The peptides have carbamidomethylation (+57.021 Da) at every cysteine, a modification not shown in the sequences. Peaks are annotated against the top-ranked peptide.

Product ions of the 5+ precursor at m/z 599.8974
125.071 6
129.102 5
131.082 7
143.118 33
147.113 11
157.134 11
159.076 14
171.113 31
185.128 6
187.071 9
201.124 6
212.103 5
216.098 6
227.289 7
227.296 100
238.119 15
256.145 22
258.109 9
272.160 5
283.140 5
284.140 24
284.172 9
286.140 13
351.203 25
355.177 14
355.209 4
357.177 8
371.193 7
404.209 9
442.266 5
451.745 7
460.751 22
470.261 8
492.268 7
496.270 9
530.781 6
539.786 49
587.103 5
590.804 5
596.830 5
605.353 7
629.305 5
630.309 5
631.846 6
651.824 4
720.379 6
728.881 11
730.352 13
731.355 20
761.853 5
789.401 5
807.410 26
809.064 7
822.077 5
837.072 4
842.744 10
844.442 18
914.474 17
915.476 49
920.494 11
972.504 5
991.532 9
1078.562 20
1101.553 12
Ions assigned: 147.113 -> y1, 284.172 -> y2, 355.209 -> y3, 492.268 -> y4, 605.353 -> y5, 720.379 -> y6, 807.410 -> y7, 404.209 -> y7²⁺, 920.494 -> y8, 460.751 -> y8²⁺, 991.532 -> y9, 496.270 -> y9²⁺, 1078.562 -> y10, 539.786 -> y10²⁺, 631.846 -> y12²⁺, 728.881 -> y14²⁺, 809.064 -> y23³⁺, 842.744 -> y24³⁺, 171.113 -> b2, 286.140 -> b3, 357.177 -> b4, 470.261 -> b5, 129.102 -> y1-H2O, 789.401 -> y7-H2O, 451.745 -> y8-H2O²⁺, 530.781 -> y10-H2O²⁺, 761.853 -> b15-NH3²⁺, 143.118 -> a2, 442.266 -> a5, 131.082 -> internal SA-CO, 157.134 -> internal AL-CO, 159.076 -> internal SA, 185.128 -> internal AL, 187.071 -> internal AD, 201.124 -> internal LS, 216.098 -> internal TN, 258.109 -> internal ADA, 272.160 -> internal ALS, 371.193 -> internal ADAL
Best candidate: VADALTNAVAHVDDM[+15.9949]PN[-17.0265]ALSALSDLHAHK [uncertain, 60%] / VADALTN[-17.0265]AVAHVDDM[+15.9949]PNALSALSDLHAHK [outside chance, 5%]

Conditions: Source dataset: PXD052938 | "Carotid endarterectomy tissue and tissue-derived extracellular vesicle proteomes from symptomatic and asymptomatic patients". The sample was obtained from Homo sapiens. Digestion was done with trypsin. Recorded with HCD fragmentation (instrument: Orbitrap Exploris 480).